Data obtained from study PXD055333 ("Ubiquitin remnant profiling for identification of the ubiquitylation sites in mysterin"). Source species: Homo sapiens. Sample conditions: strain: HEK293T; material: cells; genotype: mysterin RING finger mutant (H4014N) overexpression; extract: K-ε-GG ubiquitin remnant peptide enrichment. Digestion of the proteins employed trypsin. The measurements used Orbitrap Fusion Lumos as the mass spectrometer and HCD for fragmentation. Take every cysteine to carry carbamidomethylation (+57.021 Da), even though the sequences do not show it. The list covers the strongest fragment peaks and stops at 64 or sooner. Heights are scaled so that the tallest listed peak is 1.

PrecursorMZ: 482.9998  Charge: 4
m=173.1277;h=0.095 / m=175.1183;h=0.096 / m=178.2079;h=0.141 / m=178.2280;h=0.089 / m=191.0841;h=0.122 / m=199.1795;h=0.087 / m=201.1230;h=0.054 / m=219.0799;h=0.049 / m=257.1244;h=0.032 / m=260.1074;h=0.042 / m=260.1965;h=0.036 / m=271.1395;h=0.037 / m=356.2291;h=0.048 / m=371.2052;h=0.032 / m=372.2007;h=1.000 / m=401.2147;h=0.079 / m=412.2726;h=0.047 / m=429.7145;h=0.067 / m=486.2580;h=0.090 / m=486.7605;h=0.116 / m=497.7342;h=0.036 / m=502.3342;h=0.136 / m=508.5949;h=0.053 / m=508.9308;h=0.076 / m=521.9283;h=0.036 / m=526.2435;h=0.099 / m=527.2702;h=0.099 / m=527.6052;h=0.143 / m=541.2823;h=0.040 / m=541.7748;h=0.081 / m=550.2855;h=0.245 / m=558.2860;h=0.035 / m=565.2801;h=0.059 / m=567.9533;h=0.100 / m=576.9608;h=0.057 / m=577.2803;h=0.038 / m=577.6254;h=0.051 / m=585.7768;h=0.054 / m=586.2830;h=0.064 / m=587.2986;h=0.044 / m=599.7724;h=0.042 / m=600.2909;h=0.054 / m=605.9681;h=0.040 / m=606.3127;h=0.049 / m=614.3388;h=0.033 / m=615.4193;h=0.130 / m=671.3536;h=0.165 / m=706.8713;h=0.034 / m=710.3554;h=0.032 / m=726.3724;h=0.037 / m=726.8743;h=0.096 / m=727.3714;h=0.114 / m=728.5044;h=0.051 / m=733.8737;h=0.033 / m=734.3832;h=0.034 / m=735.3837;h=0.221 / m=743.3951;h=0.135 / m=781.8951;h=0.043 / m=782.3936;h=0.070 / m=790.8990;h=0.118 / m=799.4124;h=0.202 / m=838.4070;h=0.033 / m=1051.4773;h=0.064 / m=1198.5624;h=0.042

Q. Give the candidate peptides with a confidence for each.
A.
  LSMQQK[+114.0429]QLDWRPER (99%)

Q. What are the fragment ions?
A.
372.2007,y5(2+)
550.2855,y8(2+)
735.3837,y10(2+)
799.4124,y11(2+)
671.3536,y9(2+)
743.3951,y5
191.0841,internal-SM-28
790.8990,y11-17(2+)
727.3714,y10-17(2+) M+1
175.1183,y1
726.8743,y10-17(2+)
173.1277,a2
486.2580,y7(2+)
541.7748,y8-17(2+)
401.2147,y3
429.7145,y6(2+)
576.9608,y12(3+)
201.1230,b2
219.0799,internal-SM
260.1074,internal-MQ
605.9681,y13(3+)
541.2823,y8-18(2+)
726.3724,y5-17
257.1244,internal-QQ
371.2052,internal-QK[+114.0429]

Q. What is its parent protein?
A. 17S U2 SnRNP complex component HTATSF1 (HTATSF1, O43719), residues 240 to 253.